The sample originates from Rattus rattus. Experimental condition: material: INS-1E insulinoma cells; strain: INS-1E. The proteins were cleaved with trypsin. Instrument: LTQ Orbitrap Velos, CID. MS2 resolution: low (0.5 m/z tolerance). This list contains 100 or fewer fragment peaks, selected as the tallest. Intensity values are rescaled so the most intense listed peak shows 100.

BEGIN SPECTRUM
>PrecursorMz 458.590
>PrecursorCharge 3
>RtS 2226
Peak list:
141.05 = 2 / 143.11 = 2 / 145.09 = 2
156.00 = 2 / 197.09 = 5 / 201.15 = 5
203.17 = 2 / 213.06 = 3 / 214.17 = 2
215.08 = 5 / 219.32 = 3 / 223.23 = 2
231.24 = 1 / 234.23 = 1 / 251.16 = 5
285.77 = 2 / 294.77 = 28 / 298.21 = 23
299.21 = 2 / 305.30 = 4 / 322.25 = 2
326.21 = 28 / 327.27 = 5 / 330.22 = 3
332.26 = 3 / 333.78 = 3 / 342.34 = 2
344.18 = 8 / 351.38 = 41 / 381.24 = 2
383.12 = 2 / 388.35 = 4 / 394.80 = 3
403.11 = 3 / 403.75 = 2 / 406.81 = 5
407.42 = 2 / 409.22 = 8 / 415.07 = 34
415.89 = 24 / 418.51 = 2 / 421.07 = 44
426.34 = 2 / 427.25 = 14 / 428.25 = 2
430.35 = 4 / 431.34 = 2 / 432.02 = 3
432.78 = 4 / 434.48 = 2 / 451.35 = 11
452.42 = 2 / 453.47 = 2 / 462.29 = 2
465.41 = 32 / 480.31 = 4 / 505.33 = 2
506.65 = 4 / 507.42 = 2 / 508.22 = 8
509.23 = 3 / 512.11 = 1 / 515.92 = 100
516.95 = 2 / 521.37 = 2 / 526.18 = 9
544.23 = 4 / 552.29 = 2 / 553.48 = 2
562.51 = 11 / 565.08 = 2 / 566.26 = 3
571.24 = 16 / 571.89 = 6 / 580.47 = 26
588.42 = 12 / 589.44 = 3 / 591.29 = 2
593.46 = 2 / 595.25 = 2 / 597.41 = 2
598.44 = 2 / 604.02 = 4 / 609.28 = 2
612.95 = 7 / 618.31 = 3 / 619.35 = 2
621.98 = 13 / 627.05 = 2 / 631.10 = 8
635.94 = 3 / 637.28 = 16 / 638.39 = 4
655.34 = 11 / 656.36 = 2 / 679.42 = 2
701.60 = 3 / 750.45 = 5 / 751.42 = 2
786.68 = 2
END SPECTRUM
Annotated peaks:
451.35  y1
588.42  y2
294.77  y2^2
701.60  y3
351.38  y3^2
465.41  y5^2
515.92  y6^2
580.47  y7^2
631.10  y8^2
421.07  y8^3
215.08  b2
344.18  b3
544.23  b5
621.98  y8-H2O^2
326.21  b3-H2O
427.25  b4-H2O
526.18  b5-H2O
655.34  b6-H2O
571.24  y2-NH3 or y7-H2O^2
428.25  b4-H2O 13C
452.42  y1 13C
589.44  y2 13C
656.36  b6-H2O 13C
Putative peptide: [Acetyl]-ATETVELHK[iTRAQ8plex] (0.99)
Mods: acetylation on the N-terminus and an iTRAQ 8-plex tag on K9
Molecular formula: C53[13C]7H100N15[15N]O20
Monoisotopic mass: 1372.7505 Da
Bond coverage: 8 of 8
Protein: SAP domain-containing ribonucleoprotein (Sarnp, Q498U4)
Order not shown by the fragments: none